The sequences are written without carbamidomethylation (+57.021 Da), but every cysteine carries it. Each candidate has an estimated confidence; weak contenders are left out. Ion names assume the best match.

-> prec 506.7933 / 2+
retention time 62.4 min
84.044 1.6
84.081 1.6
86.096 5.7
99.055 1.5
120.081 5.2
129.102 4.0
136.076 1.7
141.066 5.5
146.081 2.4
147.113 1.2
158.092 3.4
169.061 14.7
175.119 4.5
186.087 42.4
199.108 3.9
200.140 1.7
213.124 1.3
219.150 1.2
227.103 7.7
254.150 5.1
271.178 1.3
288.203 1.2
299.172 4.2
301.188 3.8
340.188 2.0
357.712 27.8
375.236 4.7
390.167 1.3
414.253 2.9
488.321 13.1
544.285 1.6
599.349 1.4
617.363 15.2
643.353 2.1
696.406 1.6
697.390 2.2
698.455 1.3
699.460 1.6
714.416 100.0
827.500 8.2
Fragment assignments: 84.044 imm E-H2O; 86.096 imm L/I; 158.092 a2; 169.061 b2-NH3; 175.119 y1; 186.087 b2; 199.108 int(PE-CO); 227.103 int(PE); 271.178 a3; 288.203 y2; 299.172 b3; 340.188 int(LPE); 357.712 y6(2+); 375.236 y3; 414.253 y7(2+); 488.321 y4; 599.349 y5-H2O; 617.363 y5; 696.406 y6-H2O; 697.390 y6-NH3; 714.416 y6; 827.500 y7
Best candidate: ANLPEISLR, confident
Mods: none
Calculated mass: 1011.5713 Da
Intensity explained: 86%
Organism: Pisum sativum

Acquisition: The sample was obtained from Lathyrus oleraceus. Sample conditions: material: chloroplast membrane fraction; extract: sucrose gradient membrane fraction, in-gel tryptic digest. The proteins were cleaved with trypsin. Acquired on Orbitrap Eclipse.